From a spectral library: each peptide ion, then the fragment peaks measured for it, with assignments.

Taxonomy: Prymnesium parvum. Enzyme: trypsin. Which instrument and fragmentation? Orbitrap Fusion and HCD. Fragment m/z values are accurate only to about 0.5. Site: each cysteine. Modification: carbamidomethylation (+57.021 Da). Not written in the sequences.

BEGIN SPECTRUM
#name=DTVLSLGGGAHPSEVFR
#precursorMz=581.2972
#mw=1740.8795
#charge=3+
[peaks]
734.4[100] "y6",298.2[59] "b3-H2O",657.3[34] "y13^2",173.1[32],199.1[30] "b2-H2O",217.1[29] "b2",557.3[26] "y11^2",735.4[22] "y6 isotope",613.8[20] "y12^2",1113.6[20] "y11",
316.1[19] "b3",189.1[19] "a2",713.9[18] "y14^2",871.6[18] "y7 or b10",201.1[18],175.1[15] "y1",185.2[14],657.8[14],380.2[13],557.9[13],
144.1[12],352.2[12],270.2[10],436.2[9] "b10^2 or y7^2",614.3[9],213.2[9],714.4[8],421.3[7] "y3",171.1[7],299.1[7],
136.1[7],243.1[7],999.5[7] "y9",693.3[7],760.4[6],493.4[6],498.2[6],1114.6[6] "y11 isotope",322.1[6] "y2",258.2[6],
528.8[6] "y10^2",872.5[5],429.2[5] "b4",385.2[5],312.2[5],147.2[5],215.1[5],552.4[5],637.3[5] "y5",425.3[5],
282.3[5],465.2[5],529.3[5],761.4[5],143.1[5],648.3[5],716.3[5] "y6-H2O",197.1[5],314.2[4],155.1[4],
552.1[4],296.3[4],337.1[4],174.1[4],227.1[4],749.5[4],383.2[4],532.3[4] "y4-H2O",295.1[4],216.1[4],
427.1[4],500.2[4] "y9^2",413.3[4],317.1[4],145.2[4],436.7[4],323.1[3],202.2[3],367.7[3],297.6[3],
226.1[3],183.1[3],562.2[3],315.4[3],763.4[3] "y15^2",249.1[3],704.9[3],942.5[3] "y8",181.2[3],235.1[3],
157.1[3] "y1-H2O",1056.7[3],285.2[3],705.4[3],330.1[3],272.2[3],717.3[3],209.1[3],860.4[3],158.3[3]
END SPECTRUM
Estimated probability: 0.99

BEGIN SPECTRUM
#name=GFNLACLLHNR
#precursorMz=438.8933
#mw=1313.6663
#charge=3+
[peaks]
120.2[100] "immonium F",177.1[70] "a2",200.2[25],426.2[23] "y3",883.5[21] "y7",175.2[21] "y1",812.4[20] "y6",133.1[12],183.1[12],155.2[12],
228.1[12],289.2[11] "y2",205.0[11] "b2",539.4[10] "y4",274.2[8],299.2[8],157.2[8],129.1[7],652.4[7] "y5",130.0[7],
539.0[7],442.2[5],393.2[5],398.2[5],319.1[5] "b3",345.1[4],237.1[4],256.1[4],288.2[4],327.0[4],
355.1[4],409.2[4],115.1[4],246.2[4],199.2[4],254.2[4],651.2[4],272.1[4],251.1[4],359.0[3],
244.2[3],136.1[3],549.2[3],678.3[3],406.5[3],265.1[3],232.1[3],692.5[3],366.1[3],229.2[3],
550.3[3],420.3[3],354.1[3],157.9[3],252.1[3],198.3[3],282.1[3],227.2[3],173.1[3],218.3[2],
496.1[2],278.3[2],202.2[2],328.3[2],653.4[2] "y5 isotope",360.1[2],883.1[2],421.2[2],419.3[2],141.2[2],
117.1[2],662.3[2],170.2[2],522.2[2],572.5[2],679.3[2],178.0[2],185.2[2],428.3[2],200.8[2],
213.0[2],281.2[2],314.1[2],161.1[2],446.1[2],143.2[2],451.9[2],457.2[2],481.8[2],866.2[2],
197.1[2],147.0[2],318.1[2],269.7[2],146.2[2],402.6[2],142.1[2],121.1[2],433.1[2],234.1[2]
END SPECTRUM
Estimated probability: 0.99

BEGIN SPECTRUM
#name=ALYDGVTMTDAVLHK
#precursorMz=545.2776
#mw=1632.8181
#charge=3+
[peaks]
157.2[100] "a2",136.2[71] "immonium Y",1015.6[37] "y9",336.1[31],185.2[30] "b2",284.2[27] "y2",783.5[27] "y7",407.2[17],397.3[17] "y3",279.1[16],
1016.5[16] "y9 isotope",251.2[14],914.6[11] "y8",389.2[11],682.4[11] "y6",233.1[11],567.4[11] "y5",272.1[10],129.2[10] "y1-H2O",147.1[10] "y1",
266.2[10] "y2-H2O",249.2[8],784.4[8] "y7 isotope",205.1[7],244.1[7],158.2[6],355.1[6],258.1[6],373.2[6],171.1[6],
586.3[6] "y11^2",496.3[6] "y4",536.3[5],508.2[5],130.2[5],915.5[5] "y8 isotope",240.2[5],207.1[5],337.1[5],173.1[4],
156.1[4],143.2[4],175.1[4],201.2[4],371.3[4],518.2[4],568.3[4] "y5 isotope",500.2[4],286.2[4],1171.5[4],
869.4[4],288.2[4],587.4[4],486.2[3],137.1[3],217.1[3],390.2[3],186.1[3],285.2[3],187.1[3],
341.3[3],577.2[3],619.3[3],1286.7[3] "y12",199.2[3],1172.6[3],997.5[3],215.1[3],408.3[3],280.1[3],
804.4[3],398.3[3] "y3 isotope",574.4[3],1287.7[3] "y12 isotope",269.1[3],419.2[3],159.1[3],348.2[3] "b3",803.5[3],218.2[3],
156.8[2],213.2[2],234.1[2],717.5[2],601.3[2] "b6-H2O",591.3[2],387.2[2],806.5[2],557.2[2],227.0[2],
379.2[2],896.5[2],520.3[2] "b5",392.2[2] "y7^2",683.4[2] "y6 isotope",537.2[2],603.4[2],223.1[2],508.6[2],273.2[2]
END SPECTRUM
Estimated probability: 0.99

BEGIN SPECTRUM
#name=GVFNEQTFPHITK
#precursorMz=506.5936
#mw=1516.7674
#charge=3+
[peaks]
129.2[100] "a2 or y1-H2O",595.4[43] "y5",235.1[24],157.1[18] "b2",262.2[18],187.2[17],248.1[16] "y2",130.1[14],596.3[14] "y5 isotope",685.5[14],
843.5[12] "y7",147.2[12] "y1",217.1[11],798.4[11],215.2[11],361.3[10] "y3",245.1[9],498.2[9] "y4",391.2[8],657.3[8],
374.1[7],742.5[7] "y6",244.1[7],348.2[6],175.2[6],216.1[5],233.2[5],226.2[5],483.3[5],221.2[5],
207.3[4],724.3[4],234.2[4],298.3[4],1100.6[4] "y9",954.4[4],373.2[4],240.2[4],971.4[4],230.1[4] "y2-H2O",
372.1[4],341.2[4],185.1[4],171.1[4],449.2[4],844.4[4] "y7 isotope",456.1[4],467.3[4],304.2[3] "b3",259.1[3],
169.1[3],705.3[3],577.3[3] "y5-H2O",585.4[3],143.1[3],555.9[3],533.2[3],455.1[3],263.1[3],136.2[3],
213.1[3],371.3[3],972.4[3],166.1[3],355.1[3],450.2[3],158.1[3],251.5[3],236.1[3],477.7[3],
519.1[3],474.3[3],223.1[3],199.1[3],377.2[2],384.9[2],382.1[2],489.2[2],249.2[2],1082.4[2],
603.4[2],431.3[2],658.6[2],219.2[2],181.1[2],251.0[2],258.1[2],212.1[2],798.9[2],159.1[2],
654.3[2],504.3[2],594.2[2],380.3[2],246.1[2],753.6[2],706.4[2],799.4[2],628.2[2],955.5[2]
END SPECTRUM
Estimated probability: 0.99

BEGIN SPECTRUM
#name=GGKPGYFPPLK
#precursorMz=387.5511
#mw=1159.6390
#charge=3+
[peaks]
120.1[100] "immonium F",454.3[33] "y4",318.1[24],357.2[22] "y3",589.4[21],136.1[21] "immonium Y",129.1[20] "y1-H2O",560.3[18] "b6",157.1[17],175.2[17],
660.4[17],147.1[16] "y1",183.2[15],185.2[15],326.3[12],155.1[11],260.2[10] "y2",130.1[10],211.1[8],255.2[7],
401.2[7],518.4[7],201.1[7],272.2[7],229.2[6],172.1[5],227.6[5],202.1[5],247.1[5],120.5[5],
158.1[5],397.2[4] "b5",308.2[4],115.2[4],290.2[4],186.2[4],195.2[4],126.1[4],371.2[3],446.2[3],
542.3[3],361.2[3],266.7[3],225.2[3] "b3-H2O",437.2[3],213.1[3],219.1[3],463.2[3],217.1[3],257.2[3],
406.2[3],243.2[3],532.2[3],242.2[3] "y2-H2O",436.3[2] "y4-H2O",661.4[2],228.2[2],352.2[2],256.1[2],231.2[2],
347.2[2],167.1[2],545.4[2],340.2[2],218.1[2],191.2[2],707.2[2],465.2[2],590.2[2],432.3[2],
230.2[2],531.1[2],245.1[2],258.2[2],370.2[2],503.2[2],193.1[2],212.2[2],141.2[1],369.2[1],
300.1[1],454.8[1],127.1[1],199.1[1],250.1[1],287.2[1],131.2[1],116.2[1],601.4[1],372.2[1],
453.9[1],238.1[1],588.3[1],445.2[1],328.1[1],295.2[1],174.8[1],390.3[1],519.4[1],112.1[1]
END SPECTRUM
Estimated probability: 0.99